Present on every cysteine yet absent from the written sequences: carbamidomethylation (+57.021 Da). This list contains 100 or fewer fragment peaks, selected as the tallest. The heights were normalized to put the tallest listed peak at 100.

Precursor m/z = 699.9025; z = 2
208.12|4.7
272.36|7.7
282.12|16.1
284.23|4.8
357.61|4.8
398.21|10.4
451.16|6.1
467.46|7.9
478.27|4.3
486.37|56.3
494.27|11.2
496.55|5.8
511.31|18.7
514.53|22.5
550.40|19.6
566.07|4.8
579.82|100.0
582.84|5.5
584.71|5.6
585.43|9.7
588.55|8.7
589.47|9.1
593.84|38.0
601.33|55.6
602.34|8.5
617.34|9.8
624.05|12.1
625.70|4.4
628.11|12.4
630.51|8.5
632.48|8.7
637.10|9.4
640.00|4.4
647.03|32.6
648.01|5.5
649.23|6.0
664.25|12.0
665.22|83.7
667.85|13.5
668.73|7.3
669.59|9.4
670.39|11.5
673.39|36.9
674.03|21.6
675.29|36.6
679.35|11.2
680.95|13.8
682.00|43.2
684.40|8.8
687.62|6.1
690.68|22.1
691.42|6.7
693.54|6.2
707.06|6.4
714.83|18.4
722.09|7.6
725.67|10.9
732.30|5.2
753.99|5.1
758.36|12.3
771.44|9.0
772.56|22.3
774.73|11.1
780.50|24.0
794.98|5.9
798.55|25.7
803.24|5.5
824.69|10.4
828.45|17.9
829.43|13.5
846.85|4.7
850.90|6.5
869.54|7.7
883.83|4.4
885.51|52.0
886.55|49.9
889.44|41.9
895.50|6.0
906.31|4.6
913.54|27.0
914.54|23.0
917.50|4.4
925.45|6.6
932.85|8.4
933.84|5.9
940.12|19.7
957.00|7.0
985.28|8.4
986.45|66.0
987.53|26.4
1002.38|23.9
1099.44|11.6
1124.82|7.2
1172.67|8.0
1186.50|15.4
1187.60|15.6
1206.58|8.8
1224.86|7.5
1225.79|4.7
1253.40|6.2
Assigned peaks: y4 (486.37); y5 +D (601.33); y7 +GI (771.44); y8 +G (828.45); y9 +G (885.51); y10 +T (986.45); y11^2 +I (550.40); y12^2 +S (593.84); b9 (798.55); b10 +D (913.54); b13 +PLT (1224.86); b3-H2O (282.12); b9-H2O (780.50); b10-H2O (895.50); a3 (272.36); y5 13C (602.34); y10 13C (987.53); b13 13C (1225.79)
Leading candidate: IVSITGGGIDPLTR
Chance of being right: 99%
Formula: C61H107N17O20 | Mass error: +1.9 ppm | Intensity explained: 29% | Backbone bonds with an ion: 9 of 13 | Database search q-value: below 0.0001 | Protein match: PTS glucitol/sorbitol transporter subunit IIB (B2M23_04055, A0AAC9W1J6) | Position in protein: 29-42 | Species: Eubacterium limosum | Stretches of unproven order: I1-V2, G8-I9, P11-T13

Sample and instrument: The biological source of the sample is Eubacterium limosum. Experimental condition: strain: ATCC 8486; genome: CP019962.1; material: cells; treatment: gamma-butyrobetaine as growth substrate; dose: 50 mM; medium: defined anaerobic low salt medium. Enzymatic digestion was performed using trypsin. The instrument was Orbitrap Fusion. Fragment masses are of low resolution, good to about 0.5 m/z.